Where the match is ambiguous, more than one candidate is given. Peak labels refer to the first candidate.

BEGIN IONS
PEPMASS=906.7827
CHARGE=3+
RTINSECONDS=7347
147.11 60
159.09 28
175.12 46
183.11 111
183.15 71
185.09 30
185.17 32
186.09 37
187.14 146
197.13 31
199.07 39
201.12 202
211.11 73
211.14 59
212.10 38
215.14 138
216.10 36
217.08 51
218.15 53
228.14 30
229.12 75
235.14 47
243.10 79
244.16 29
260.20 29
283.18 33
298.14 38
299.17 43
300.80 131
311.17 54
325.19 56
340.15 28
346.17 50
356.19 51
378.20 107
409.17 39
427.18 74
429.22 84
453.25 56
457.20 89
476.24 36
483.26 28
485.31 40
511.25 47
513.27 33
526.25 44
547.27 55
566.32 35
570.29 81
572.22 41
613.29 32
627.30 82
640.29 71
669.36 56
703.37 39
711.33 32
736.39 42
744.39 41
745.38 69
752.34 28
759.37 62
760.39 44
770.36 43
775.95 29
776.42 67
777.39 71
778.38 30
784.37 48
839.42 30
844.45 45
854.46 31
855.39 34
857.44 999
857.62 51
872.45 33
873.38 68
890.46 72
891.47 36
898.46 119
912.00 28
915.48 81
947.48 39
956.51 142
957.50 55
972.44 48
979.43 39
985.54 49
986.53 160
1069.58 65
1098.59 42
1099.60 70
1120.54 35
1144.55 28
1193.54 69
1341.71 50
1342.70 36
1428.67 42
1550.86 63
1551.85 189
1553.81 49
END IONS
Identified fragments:
| m/z | ion |
|---|---|
| 147.11 | y1 +K |
| 218.15 | y2 +A |
| 476.24 | y4 +EE |
| 547.27 | y5 +A |
| 703.37 | y7 +GV |
| 760.39 | y8 +G |
| 857.44 | y9 +P |
| 429.22 | y9++ |
| 956.51 | y10 +V |
| 1069.58 | y11 +L |
| 1341.71 | y14 +SGQ |
| 215.14 | b2 +TI |
| 378.20 | b3 +Y |
| 777.39 | b7 |
| 890.46 | b8 +I |
| 947.48 | b9 +G |
| 1193.54 | b11 +MD |
| 201.12 | y2-NH3 |
| 839.42 | y9-H2O |
| 197.13 | b2-H2O |
| 759.37 | b7-H2O |
| 872.45 | b8-H2O |
| 187.14 | a2 |
| 212.10 | int PGG |
| 228.14 | int GVA |
| 299.17 | int GQI |
| 311.17 | int VPGG |
| 457.20 | int PSSGQ |
| 511.25 | int PGGVAE |
| 570.29 | int PSSGQL |
Sequence: TIYVS(fo)GQIGMDPSSGQLVPGGVAEEAK
Confidence in the match: 85%
PTMs: formylation on S5; Formula: C117H188N30O42S; Monoisotopic mass: 2717.3218 Da; Precursor error: +1.6 ppm; Matched intensity: 45%; Backbone bonds with an ion: 16 of 26; Neutral mass: 2717.326 Da; Order taken from the database: T1-I2, V4-Q7, M10-D11, P12-S13, S14-Q16, G21-V22

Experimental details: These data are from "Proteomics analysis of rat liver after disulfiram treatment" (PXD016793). The specimen is from Rattus norvegicus. Sample details: strain: Sprague-Dawley; material: liver; treatment: none (standard diet alone); dose: 0 mg/kg body weight; medium: standard diet; time: 12 weeks. The enzyme used for digestion was trypsin. Instrument: Q Exactive; fragmentation: HCD.